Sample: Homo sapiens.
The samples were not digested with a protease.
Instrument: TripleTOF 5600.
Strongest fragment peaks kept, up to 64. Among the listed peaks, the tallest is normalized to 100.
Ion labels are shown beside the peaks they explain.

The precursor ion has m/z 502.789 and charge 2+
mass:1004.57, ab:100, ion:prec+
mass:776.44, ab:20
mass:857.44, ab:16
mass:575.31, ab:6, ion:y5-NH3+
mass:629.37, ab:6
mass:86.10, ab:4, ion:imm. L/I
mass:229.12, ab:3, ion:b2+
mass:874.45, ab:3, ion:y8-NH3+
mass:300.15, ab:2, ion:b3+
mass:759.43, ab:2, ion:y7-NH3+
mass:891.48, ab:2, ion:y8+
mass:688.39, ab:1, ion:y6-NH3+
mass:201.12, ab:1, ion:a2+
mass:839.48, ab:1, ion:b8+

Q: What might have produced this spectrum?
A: IDAIGGRRF, probability 99%

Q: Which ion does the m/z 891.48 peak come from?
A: It is y8+ at m/z 891.48: the last 8 residues (DAIGGRRF), charge 1+.